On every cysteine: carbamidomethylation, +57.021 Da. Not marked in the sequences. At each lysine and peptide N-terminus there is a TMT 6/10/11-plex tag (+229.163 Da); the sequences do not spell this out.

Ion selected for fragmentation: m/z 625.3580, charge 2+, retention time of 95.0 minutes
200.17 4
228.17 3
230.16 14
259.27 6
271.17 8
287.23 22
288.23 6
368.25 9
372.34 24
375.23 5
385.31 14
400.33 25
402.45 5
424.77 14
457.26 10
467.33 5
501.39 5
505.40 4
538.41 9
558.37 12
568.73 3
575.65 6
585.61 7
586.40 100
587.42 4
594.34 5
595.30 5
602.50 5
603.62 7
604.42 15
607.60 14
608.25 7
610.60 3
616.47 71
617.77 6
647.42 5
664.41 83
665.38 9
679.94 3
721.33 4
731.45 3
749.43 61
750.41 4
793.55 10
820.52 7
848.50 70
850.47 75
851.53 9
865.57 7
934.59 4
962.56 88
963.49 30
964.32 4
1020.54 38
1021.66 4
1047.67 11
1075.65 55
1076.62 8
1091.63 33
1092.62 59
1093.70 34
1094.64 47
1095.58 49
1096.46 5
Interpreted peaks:
* 288.23 = y_2 +IR
* 501.39 = y_4 +VN
* 664.41 = y_5 +Y
* 793.55 = y_6 +E
* 850.47 = y_7 +G
* 287.23 = b_1 +G
* 400.33 = b_2 +I
* 457.26 = b_3 +G
* 586.40 = b_4 +E
* 749.43 = b_5 +Y
* 848.50 = b_6 +V
* 962.56 = b_7 +N
* 1075.65 = b_8 +I
* 271.17 = y_2-NH3
* 385.31 = y_3-NH3
* 647.42 = y_5-NH3
* 731.45 = b_5-H2O
* 259.27 = a_1
* 372.34 = a_2
* 558.37 = a_4
* 820.52 = a_6
* 934.59 = a_7
* 1047.67 = a_8
* 616.47 = precursor-H2O(2+)
* 587.42 = b_4+i
* 665.38 = y_5+i
* 750.41 = b_5+i
* 851.53 = y_7+i
* 1076.62 = b_8+i
Sequences that fit:
1) GIGEYVNIR: 99%
PTMs: only the fixed ones
Elemental formula: C53[13C]4H93N14[15N]O16
Precursor mass error: -1.2 ppm
Matched intensity: 63%
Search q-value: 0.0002
From protein: Pre-mRNA-splicing factor ATP-dependent RNA helicase PRP16 (DHX38, Q92620)
Position in protein: 1086-1094
Order not fixed by the main ion series: none

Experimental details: Origin (species): Homo sapiens. The enzyme used for digestion was trypsin. Acquired on Orbitrap Fusion Lumos with CID. Expect fragment mass errors of up to 0.5 m/z.